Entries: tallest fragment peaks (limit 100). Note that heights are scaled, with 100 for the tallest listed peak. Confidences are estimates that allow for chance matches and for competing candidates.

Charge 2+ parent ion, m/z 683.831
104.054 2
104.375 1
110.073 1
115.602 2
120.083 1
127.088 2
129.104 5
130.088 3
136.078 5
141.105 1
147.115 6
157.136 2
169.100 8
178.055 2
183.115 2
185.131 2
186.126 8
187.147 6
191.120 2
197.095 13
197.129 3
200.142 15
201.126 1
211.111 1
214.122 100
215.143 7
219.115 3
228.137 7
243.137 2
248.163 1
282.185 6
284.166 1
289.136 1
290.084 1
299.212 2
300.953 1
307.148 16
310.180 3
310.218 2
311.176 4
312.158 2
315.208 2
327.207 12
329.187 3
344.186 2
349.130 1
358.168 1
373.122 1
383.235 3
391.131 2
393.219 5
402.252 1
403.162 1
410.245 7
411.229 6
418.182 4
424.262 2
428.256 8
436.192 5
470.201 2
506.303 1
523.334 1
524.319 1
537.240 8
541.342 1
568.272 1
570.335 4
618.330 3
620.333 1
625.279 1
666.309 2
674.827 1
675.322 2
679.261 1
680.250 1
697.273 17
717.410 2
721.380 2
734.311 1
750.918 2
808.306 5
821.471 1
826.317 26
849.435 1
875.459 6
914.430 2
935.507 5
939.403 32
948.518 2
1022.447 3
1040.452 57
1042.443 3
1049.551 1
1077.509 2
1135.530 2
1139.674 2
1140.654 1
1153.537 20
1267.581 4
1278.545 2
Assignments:
- 214.122: b2
- 1040.452: y8
- 939.403: y7
- 826.317: y6
- 1153.537: y9
- 697.273: y5
- 307.148: y2
- 200.142: int NI-CO
- 197.095: b2-NH3
- 327.207: b3
- 428.256: b4
- 537.240: y4
- 186.126: a2
- 410.245: b4-H2O
- 228.137: int NI
- 215.143: int IT
- 411.229: b4-NH3
- 147.115: y1
- 187.147: int IT-CO
- 129.104: y1-H2O
- 808.306: y6-H2O
- 436.192: y3
- 311.176: int NIT-H2O
- 1267.581: y10
- 418.182: y3-H2O
- 329.187: int NIT
- 1022.447: y8-H2O
- 197.129: int IT-H2O
- 310.180: b3-NH3
- 130.088: y1-NH3
- 299.212: a3
- 391.131: int EC(cam)T
- 675.322: p-NH3 2+
- 344.186: int TLE
- 1135.530: y9-H2O
- 243.137: int LE
- 470.201: y7 2+
- 680.250: y5-NH3
- 523.334: b5-H2O
- 373.122: int EC(cam)T-H2O
- 289.136: y2-H2O
- 674.827: p-H2O 2+
- 524.319: b5-NH3
- 541.342: b5
- 679.261: y5-H2O
- 568.272: y9-H2O 2+
- 290.084: int EC(cam)
Possible sequences:
* VNITLEC(cam)TEC(cam)K (prob. 99%)
Modified residues: carbamidomethylation on C7 and carbamidomethylation on C10
Chemical formula: C55H95N15O21S2
Theoretical neutral mass: 1365.6268 Da
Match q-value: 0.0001
Stretches of unproven order: none

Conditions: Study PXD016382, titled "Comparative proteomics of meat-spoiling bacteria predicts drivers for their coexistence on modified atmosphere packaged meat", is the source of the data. Conditions of this sample: material: bacterial cells; medium: meat simulation medium; time: exponential growth phase. The protein sample was treated with trypsin for digestion. Instrument: Q Exactive HF-X, HCD.